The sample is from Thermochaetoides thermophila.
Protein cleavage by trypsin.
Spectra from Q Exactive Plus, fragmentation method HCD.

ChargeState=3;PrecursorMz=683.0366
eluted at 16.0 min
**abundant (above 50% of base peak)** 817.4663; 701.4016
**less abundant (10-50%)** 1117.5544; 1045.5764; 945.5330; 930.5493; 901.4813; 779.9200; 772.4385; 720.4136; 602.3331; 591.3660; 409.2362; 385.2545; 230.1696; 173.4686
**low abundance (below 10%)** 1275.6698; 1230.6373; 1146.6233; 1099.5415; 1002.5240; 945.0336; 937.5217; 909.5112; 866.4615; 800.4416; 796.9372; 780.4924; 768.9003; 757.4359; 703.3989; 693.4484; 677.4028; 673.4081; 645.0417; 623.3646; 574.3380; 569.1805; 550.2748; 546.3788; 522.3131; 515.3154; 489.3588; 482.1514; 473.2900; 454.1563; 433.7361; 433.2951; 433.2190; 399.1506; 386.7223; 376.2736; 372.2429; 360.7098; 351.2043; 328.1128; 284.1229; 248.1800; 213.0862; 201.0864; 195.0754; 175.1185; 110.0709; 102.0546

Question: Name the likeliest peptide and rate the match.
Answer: (tmt)-AATEVAQ(deam)TDLPPTHPIR
How sure: confident
Competing matches: none

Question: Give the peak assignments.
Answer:
102.05 → immonium E
110.07 → immonium H
175.12 → y1
201.09 → internal AQ(deam)
230.17 → intact tag
360.71 → y6 2+
372.24 → b2
385.25 → y3
409.24 → y7 2+
433.22 → internal PPTH
473.29 → b3
522.31 → y4
574.34 → a4
602.33 → b4
623.36 → y5
673.41 → a5
701.40 → b5
720.41 → y6
772.44 → b6
800.44 → y7-NH3
817.47 → y7
901.48 → b7
930.55 → y8
1002.52 → b8
1045.58 → y9
1099.54 → b9-H2O
1117.55 → b9
1146.62 → y10
1230.64 → b10
1275.67 → y11

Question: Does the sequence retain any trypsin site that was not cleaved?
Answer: No, none.

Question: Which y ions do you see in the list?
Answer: y1, y3, y4, y5, y6, y7, y8, y9, y10 and y11.

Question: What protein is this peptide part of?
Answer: Putative 14-3-3 protein (CTHT_0054410, G0SBQ5, Chaetomium thermophilum), residues 132 to 148.

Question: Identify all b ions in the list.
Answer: b2, b3, b4, b5, b6, b7, b8, b9 and b10.